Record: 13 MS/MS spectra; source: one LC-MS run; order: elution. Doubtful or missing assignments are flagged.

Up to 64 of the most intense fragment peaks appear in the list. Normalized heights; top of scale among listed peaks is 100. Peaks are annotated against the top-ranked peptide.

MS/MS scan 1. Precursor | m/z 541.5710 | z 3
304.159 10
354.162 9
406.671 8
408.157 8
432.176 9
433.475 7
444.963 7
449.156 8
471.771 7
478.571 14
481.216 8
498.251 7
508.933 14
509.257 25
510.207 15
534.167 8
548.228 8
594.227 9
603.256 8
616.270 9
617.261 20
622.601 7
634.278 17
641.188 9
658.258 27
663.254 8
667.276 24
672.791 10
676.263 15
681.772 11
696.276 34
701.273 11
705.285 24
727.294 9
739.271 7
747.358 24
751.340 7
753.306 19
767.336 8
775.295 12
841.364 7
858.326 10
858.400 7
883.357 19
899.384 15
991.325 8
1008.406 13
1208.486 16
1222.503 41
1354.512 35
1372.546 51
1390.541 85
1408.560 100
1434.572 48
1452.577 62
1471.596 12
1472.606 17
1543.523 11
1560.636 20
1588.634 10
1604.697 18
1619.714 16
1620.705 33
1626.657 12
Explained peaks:
- y2 +ER, 304.159
- y5 +SNE, 634.278
- y6 +L, 747.358
- y10, 1222.503
- y11 2+ +E, 676.263
- y12 +T, 1452.577
- y5-H2O, 616.270
- y5-NH3, 617.261
- y8-H2O 2+, 510.207
- y11-H2O 2+, 667.276
- y12-H2O, 1434.572
- y13-H2O 2+, 767.336
- b8-H2O, 858.326
Call: AVTEQGHELSNEER and an aluminium ion in place of three protons (+23.958 Da), position not fixed by the fragments
Confidence: 0.40
Not ruled out: nothing close
Observed mass: 1621.691 Da

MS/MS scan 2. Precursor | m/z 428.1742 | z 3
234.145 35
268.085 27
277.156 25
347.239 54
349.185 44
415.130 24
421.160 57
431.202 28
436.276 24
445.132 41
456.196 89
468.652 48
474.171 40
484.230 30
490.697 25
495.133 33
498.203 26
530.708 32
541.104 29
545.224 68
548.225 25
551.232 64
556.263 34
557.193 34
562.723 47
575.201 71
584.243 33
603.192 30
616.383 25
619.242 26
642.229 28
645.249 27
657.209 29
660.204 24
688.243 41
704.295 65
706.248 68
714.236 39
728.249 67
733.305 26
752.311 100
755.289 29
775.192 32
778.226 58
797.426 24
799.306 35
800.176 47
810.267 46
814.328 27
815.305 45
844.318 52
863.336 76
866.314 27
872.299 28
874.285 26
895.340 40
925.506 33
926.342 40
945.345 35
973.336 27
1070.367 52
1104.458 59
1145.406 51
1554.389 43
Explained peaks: -
Call: no reliable match
Observed mass: 1281.501 Da

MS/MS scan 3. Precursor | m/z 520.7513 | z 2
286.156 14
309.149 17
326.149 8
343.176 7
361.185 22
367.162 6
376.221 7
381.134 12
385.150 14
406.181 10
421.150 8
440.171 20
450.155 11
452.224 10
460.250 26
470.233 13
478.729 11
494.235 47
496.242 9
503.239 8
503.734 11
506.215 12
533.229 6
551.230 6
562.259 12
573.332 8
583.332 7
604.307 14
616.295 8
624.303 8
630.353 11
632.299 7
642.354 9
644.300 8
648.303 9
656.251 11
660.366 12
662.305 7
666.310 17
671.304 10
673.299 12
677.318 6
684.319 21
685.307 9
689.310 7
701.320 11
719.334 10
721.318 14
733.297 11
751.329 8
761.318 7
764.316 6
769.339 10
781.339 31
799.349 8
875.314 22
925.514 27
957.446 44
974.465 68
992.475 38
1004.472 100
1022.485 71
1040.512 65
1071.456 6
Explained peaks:
- y3 +GER, 361.185
- y4 +V, 460.250
- y5 +I, 573.332
- y6 +S, 660.366
- y7 +D(al), 799.349
- b3 +QLD(al), 381.134
- y6-H2O, 642.354
- y7-H2O, 781.339
- b4-H2O, 450.155
- b6-H2O, 662.305
- b7-H2O, 719.334
Call: QLDSIVGER plus an aluminium ion in place of three protons (+23.958 Da), site not determined
Confidence: 0.90
Not ruled out: nothing close
Observed mass: 1039.488 Da

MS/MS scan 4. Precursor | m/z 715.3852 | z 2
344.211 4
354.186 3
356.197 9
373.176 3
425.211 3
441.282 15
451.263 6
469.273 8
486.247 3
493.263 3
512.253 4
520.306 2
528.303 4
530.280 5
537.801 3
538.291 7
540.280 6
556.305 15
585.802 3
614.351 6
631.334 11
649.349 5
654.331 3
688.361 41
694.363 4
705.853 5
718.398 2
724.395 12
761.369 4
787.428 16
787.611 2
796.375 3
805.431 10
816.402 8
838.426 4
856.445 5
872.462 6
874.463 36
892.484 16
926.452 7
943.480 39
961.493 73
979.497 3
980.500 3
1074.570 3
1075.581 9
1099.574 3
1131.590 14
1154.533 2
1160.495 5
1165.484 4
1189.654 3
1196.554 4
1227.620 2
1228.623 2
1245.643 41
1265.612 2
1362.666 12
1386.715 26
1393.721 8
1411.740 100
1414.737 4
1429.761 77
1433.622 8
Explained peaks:
- y7, 631.334
- y8 +G, 688.361
- y9 +V, 787.428
- y10 +S, 874.463
- y11 +S, 961.493
- y12 +L, 1074.570
- y12 2+, 537.801
- y13 +G, 1131.590
- y15 +GG, 1245.643
- b5, 356.197
- b6 +L, 469.273
- b7 +S, 556.305
- b11, 856.445
- y11-H2O, 943.480
- y14-H2O 2+, 585.802
- y15-H2O, 1227.620
- y15-NH3, 1228.623
- b6-H2O, 451.263
- b7-H2O, 538.291
- b9-H2O, 724.395
- b11-H2O, 838.426
- a6, 441.282
- precursor, 1429.761
Call: AIGGGLSSVGGGS(-h2o)STIK
Confidence: 0.30
Not ruled out: AIGGGLSSVGGGSS(-h2o)TIK (confidence 0.30); AIGGGLSSVGGGSST(-h2o)IK (confidence 0.25)
The fragments leave the site open.
Observed mass: 1428.756 Da

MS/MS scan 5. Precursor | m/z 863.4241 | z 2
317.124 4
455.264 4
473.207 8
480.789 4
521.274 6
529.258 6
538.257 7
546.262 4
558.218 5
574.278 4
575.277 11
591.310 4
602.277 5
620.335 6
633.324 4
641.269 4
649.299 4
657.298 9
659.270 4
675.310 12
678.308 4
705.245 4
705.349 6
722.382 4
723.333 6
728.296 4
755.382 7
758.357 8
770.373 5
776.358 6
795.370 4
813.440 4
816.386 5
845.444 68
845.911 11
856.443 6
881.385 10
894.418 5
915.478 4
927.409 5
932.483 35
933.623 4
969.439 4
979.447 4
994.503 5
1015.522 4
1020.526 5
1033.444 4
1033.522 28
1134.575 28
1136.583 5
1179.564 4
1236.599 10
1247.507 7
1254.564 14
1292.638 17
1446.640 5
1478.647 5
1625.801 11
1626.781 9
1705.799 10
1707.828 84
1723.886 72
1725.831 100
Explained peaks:
- y4, 521.274
- y5 +V, 620.335
- y7 +PQ, 845.444
- y8 +S, 932.483
- y9 +T, 1033.522
- y10 +T, 1134.575
- y12 +GT, 1292.638
- y14 2+ +GW(kyn), 770.373
- y15 +S, 1626.781
- b9, 881.385
- y9-H2O, 1015.522
- b5-H2O, 473.207
- b7-H2O, 675.310
- b8-H2O, 776.358
- precursor, 1725.831
Call: VSGW(kyn)GTTTSPQVNYPK
Confidence: 0.85
Not ruled out: nothing close
Calculated monoisotopic mass: 1724.8370 Da; Intensity explained: 45%; Bonds covered: 9 of 15; Species: Homo sapiens; Observed mass: 1724.834 Da; Residues whose order the peaks leave open: G3-W4, G5-T6, P10-Q11, N13-K16

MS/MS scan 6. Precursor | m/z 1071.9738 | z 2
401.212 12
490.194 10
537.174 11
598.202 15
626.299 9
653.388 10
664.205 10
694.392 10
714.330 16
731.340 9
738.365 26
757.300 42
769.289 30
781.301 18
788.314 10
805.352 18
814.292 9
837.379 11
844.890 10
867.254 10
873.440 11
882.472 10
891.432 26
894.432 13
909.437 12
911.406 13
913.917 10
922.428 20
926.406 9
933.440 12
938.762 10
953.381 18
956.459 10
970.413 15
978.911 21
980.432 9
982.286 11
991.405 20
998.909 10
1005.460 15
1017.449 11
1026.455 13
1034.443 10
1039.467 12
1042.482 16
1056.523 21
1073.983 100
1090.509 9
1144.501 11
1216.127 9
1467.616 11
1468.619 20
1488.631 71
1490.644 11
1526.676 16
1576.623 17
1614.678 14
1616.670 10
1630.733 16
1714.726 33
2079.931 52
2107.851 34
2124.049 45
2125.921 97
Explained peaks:
- y8, 891.432
- y9 +N, 1005.460
- y13, 1614.678
- y16 2+ +NEV, 978.911
- y16-NH3 2+, 970.413
Call: SVNEVMEWM(diox)NNVM(ox)NAQAK
Confidence: 0.15
Not ruled out: SVNEVM(diox)EWMNNVM(ox)NAQAK (confidence 0.10)
The fragments leave the site open.
Observed mass: 2141.933 Da

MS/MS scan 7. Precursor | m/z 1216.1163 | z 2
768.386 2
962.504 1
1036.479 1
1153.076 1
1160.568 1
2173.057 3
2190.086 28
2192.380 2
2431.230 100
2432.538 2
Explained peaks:
- y10, 962.504
- y23, 2190.086
- b8, 768.386
- y23-NH3, 2173.057
- precursor, 2431.230
Call: LQPGGSLN(deam)ANTSNTIASTSATTPVK
Confidence: 0.50
Not ruled out: nothing close
Observed mass: 2430.218 Da

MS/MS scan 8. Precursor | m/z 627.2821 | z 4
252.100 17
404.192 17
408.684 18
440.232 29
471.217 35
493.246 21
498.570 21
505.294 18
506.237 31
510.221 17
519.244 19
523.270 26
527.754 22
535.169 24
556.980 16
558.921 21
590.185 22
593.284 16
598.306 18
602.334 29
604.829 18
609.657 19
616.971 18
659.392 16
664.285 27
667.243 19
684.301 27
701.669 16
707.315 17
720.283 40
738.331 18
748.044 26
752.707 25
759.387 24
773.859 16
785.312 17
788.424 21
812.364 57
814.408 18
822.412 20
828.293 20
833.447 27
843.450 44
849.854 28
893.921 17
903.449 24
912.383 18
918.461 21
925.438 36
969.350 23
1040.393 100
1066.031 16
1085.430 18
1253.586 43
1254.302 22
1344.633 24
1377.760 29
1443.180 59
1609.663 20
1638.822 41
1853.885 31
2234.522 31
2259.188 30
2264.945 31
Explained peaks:
- y3 +HQR, 440.232
- y5 +ED, 684.301
- y6 +Q, 812.364
- y7 +L, 925.438
- y10 +YQQ, 1344.633
- y14 2+, 893.921
- y18, 2264.945
- b6, 720.283
Call: LQNDPQLEAEYQQLQEDHQR and an aluminium ion in place of three protons (+23.958 Da), position not fixed by the fragments
Confidence: 0.40
Not ruled out: nothing close
Observed mass: 2505.099 Da

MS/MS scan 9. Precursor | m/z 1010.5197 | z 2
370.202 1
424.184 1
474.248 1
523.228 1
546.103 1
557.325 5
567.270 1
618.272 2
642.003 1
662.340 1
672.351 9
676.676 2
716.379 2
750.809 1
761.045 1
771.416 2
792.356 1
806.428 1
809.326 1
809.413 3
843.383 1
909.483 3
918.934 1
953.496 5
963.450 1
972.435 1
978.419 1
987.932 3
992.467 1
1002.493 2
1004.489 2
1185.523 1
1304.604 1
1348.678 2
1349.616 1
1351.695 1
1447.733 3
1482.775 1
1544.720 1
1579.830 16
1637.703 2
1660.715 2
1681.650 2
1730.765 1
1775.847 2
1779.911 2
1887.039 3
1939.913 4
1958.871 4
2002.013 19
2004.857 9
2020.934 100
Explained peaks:
- y4, 474.248
- y6 +PT, 672.351
- y7 +V, 771.416
- y13, 1482.775
- y14 +P, 1579.830
- b12, 1348.678
- b4-NH3, 424.184
- b6-NH3, 618.272
- b8-NH3, 843.383
- b9-NH3, 972.435
Call: QPSQPPPQEIFVPTTKEP
Confidence: 0.90
Not ruled out: nothing close
Calculated monoisotopic mass: 2019.0313 Da; Intensity explained: 16%; Bonds covered: 5 of 17; Species: Homo sapiens; Observed mass: 2019.025 Da; Residues whose order the peaks leave open: Q1-Q4, P6-F11, P13-T14, T15-P18

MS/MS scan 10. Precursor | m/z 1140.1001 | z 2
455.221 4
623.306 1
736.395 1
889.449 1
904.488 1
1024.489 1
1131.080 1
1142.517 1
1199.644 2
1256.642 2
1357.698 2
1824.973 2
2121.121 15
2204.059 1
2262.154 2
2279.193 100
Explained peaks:
- y11, 1199.644
- y12 +G, 1256.642
- y13 +T, 1357.698
- y18, 1824.973
- y21 +PQA, 2121.121
- b5, 455.221
- b7 +PA, 623.306
- b8 +L, 736.395
- b10-H2O, 904.488
- precursor-H2O 2+, 1131.080
- precursor, 2279.193
Call: SAPQAPALSVTGPITANSEQIAR
Confidence: 0.90
Not ruled out: nothing close
Calculated monoisotopic mass: 2278.1917 Da; Intensity explained: 95%; Bonds covered: 7 of 22; Species: Homo sapiens; Observed mass: 2278.186 Da; Residues whose order the peaks leave open: S1-A2, P3-A5, P6-A7, S9-V10, P13-R23

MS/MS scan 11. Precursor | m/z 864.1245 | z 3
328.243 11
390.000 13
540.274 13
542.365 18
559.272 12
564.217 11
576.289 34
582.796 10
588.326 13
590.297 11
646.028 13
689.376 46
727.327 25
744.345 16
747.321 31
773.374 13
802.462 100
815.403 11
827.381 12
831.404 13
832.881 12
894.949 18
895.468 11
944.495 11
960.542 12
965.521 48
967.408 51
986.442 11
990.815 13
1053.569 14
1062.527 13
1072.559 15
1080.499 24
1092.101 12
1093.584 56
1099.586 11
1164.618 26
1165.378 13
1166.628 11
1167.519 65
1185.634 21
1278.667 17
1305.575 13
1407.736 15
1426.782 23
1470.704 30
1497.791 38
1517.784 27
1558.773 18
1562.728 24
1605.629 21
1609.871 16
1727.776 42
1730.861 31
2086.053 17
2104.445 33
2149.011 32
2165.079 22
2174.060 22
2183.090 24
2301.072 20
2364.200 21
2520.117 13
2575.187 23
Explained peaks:
- y5, 576.289
- y6 +L, 689.376
- y7 +L, 802.462
- y8 +Y, 965.521
- y9 +Q, 1093.584
- y10 +A, 1164.618
- y11 +N, 1278.667
- y21, 2364.200
- b5, 542.365
- b13, 1426.782
- b14 +A, 1497.791
- y5-NH3, 559.272
- b10-H2O, 1053.569
- b11-H2O, 1166.628
Call: IITITGTQDQIQNAQYLLQN(deam)SVK
Confidence: 0.75
Not ruled out: IITITGTQDQIQNAQYLLQ(deam)NSVK (confidence 0.10)
The fragments leave the site open.
Species: Homo sapiens; Observed mass: 2589.352 Da

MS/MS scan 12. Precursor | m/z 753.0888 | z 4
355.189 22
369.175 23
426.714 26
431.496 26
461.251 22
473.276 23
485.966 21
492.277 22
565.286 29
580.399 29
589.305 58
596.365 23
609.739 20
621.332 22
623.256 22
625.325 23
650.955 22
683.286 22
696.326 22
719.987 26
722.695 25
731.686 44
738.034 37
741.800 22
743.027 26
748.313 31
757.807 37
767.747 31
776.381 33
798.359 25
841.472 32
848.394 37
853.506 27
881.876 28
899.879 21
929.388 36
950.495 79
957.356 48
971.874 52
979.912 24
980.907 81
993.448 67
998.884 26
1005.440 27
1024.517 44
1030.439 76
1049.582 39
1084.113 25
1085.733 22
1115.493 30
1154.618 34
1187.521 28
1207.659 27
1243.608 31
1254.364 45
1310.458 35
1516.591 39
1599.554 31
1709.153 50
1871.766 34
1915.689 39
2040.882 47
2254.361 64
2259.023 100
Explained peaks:
- y3 +WQK, 461.251
- y5 +GA, 589.305
- y8 +DDW, 1005.440
- y12, 1516.591
- y16 2+, 980.907
- y17 2+ +V, 1030.439
- b8, 950.495
- b9 +V, 1049.582
- y9-H2O, 1115.493
- b6-NH3 2+, 369.175
Call: SFIKDYPVVSIEDPFDQDDWGAWQK with an aluminium ion in place of three protons (+23.958 Da) (unlocalised)
Confidence: 0.40
Not ruled out: nothing close
Observed mass: 3008.326 Da

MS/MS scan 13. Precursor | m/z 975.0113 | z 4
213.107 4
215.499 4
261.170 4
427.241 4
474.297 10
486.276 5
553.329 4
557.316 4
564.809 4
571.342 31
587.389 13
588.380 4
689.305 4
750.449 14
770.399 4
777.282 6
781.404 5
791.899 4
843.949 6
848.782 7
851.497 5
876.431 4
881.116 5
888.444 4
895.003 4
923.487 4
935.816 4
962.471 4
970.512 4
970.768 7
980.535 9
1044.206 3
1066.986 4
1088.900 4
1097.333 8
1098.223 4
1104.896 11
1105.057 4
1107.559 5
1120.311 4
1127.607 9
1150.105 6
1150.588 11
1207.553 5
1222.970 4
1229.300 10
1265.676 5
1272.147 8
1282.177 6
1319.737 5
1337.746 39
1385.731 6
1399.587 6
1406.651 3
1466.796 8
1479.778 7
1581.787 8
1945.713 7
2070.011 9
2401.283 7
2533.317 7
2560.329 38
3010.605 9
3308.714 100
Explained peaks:
- y4, 474.297
- y5 +L, 587.389
- y6 +Y, 750.449
- y7 +T, 851.497
- y8 +E, 980.535
- y9 +F, 1127.607
- y11 +PL, 1337.746
- y12 +E, 1466.796
- y20 2+, 1150.105
- y26, 3010.605
- b5, 571.342
- b9 2+, 557.316
- b22, 2560.329
- b24 2+ +PL, 1385.731
- y11-H2O, 1319.737
- y28-H2O, 3308.714
- b5-H2O, 553.329
- b12-H2O, 1479.778
- b20-H2O 2+, 1150.588
- b22-NH3 2+, 1272.147
- precursor-H2O 4+, 970.512
- precursor-NH3 4+, 970.768
Call: VLETKW(ox)NLLQQQTTTTSSKNLEPLFETYLSVLR
Confidence: 0.35
Not ruled out: nothing close
Observed mass: 3896.016 Da

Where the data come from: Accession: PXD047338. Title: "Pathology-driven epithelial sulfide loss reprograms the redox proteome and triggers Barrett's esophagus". This sample is of Homo sapiens origin. Sample details: material: esophageal biopsy. Enzyme used for proteolysis: trypsin. Instrument used: timsTOF Pro 2.